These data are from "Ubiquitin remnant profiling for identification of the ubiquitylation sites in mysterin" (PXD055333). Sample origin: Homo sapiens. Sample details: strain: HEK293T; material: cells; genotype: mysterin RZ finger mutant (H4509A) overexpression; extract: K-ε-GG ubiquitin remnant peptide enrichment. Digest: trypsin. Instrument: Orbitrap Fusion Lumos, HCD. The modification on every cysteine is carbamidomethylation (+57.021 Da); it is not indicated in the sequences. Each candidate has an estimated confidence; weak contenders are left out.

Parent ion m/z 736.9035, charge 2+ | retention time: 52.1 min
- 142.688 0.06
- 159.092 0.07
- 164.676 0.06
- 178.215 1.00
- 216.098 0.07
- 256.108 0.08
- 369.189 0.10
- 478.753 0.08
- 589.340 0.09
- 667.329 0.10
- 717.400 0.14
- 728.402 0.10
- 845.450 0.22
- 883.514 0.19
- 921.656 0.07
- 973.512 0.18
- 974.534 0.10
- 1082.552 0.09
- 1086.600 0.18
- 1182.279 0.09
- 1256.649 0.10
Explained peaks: 159.092 is W immonium, 256.108 is b_2-H2O, 369.189 is b_3-H2O, 478.753 is y_7-NH3++, 589.340 is y_4, 717.400 is y_5, 845.450 is y_6, 973.512 is y_7, 1086.600 is y_8
ID: WSLLQQQK[+114.0429]TAR
P(correct): 99%
Mods: a diglycine remnant of ubiquitin on K8
Formula: C64H105N21O19
Calculated mass: 1471.7896 Da
Precursor mass error: +2.0 ppm
Bonds covered: 5 of 10
Taxon: Homo sapiens
Stretches of unproven order: W1-L3, K8-R11